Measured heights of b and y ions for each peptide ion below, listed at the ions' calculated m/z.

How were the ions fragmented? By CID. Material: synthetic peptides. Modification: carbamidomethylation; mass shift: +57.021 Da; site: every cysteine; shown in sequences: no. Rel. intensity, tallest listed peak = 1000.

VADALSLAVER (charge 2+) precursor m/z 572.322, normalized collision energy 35
171.113;27 [b2]
175.119;32 [y1]
286.140;110 [b3]
294.179;1 [y5(2+)]
304.162;134 [y2]
357.177;109 [b4]
394.237;4 [y7(2+)]
403.230;347 [y3]
429.756;2 [y8(2+)]
470.261;435 [b5]
474.267;480 [y4]
487.269;34 [y9(2+)]
522.788;18 [y10(2+)]
557.293;110 [b6]
587.351;287 [y5]
670.377;186 [b7]
674.383;1000 [y6]
741.414;188 [b8]
787.467;327 [y7]
840.483;104 [b9]
858.504;93 [y8]
969.525;52 [b10]
973.531;278 [y9]
1044.568;26 [y10]

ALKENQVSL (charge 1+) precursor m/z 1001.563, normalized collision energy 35
313.223;9 [b3]
442.266;84 [b4]
446.261;7 [y4]
556.309;102 [b5]
560.304;26 [y5]
684.367;259 [b6]
689.346;38 [y6]
783.436;1000 [b7]
817.441;359 [y7]
870.468;406 [b8]
930.525;12 [y8]

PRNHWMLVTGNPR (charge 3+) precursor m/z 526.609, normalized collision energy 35
175.119;15 [y1]
253.135;21 [b4(2+)]
254.161;11 [b2]
272.172;48 [y2]
322.180;22 [y6(2+)]
346.175;443 [b5(2+)]
368.204;8 [b3]
378.722;10 [y7(2+)]
386.215;40 [y3]
411.695;709 [b6(2+)]
443.236;406 [y4]
444.242;98 [y8(2+)]
468.237;935 [b7(2+)]
505.263;325 [b4]
517.771;1000 [b8(2+)]
537.282;15 [y9(2+)]
544.284;843 [y5]
568.295;350 [b9(2+)]
596.806;67 [b10(2+)]
643.352;625 [y6]
653.827;78 [b11(2+)]
662.833;9 [y11(2+)]
691.342;62 [b5]
756.436;516 [y7]
822.383;66 [b6]
887.477;172 [y8]
935.467;24 [b7]
1034.535;19 [b8]
1073.556;6 [y9]

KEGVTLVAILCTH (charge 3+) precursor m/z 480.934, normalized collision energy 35
156.077;70 [y1]
158.087;4 [b3(2+)]
209.081;2 [y3(2+)]
257.124;60 [y2]
258.145;15 [b2]
265.623;123 [y4(2+)]
314.687;50 [b6(2+)]
315.166;13 [b3]
322.165;213 [y5(2+)]
357.684;234 [y6(2+)]
364.221;288 [b7(2+)]
399.740;593 [b8(2+)]
407.218;167 [y7(2+)]
414.235;170 [b4]
417.155;863 [y3]
456.282;962 [b9(2+)]
512.824;786 [b10(2+)]
514.284;115 [y9(2+)]
515.282;56 [b5]
530.239;1000 [y4]
592.329;64 [y11(2+)]
592.839;64 [b11(2+)]
628.366;294 [b6]
643.323;475 [y5]
643.363;475 [b12(2+)]
656.850;111 [y12(2+)]
714.360;319 [y6]
727.435;320 [b7]
798.472;320 [b8]
813.429;32 [y7]
911.556;127 [b9]
926.513;27 [y8]
1024.640;2 [b10]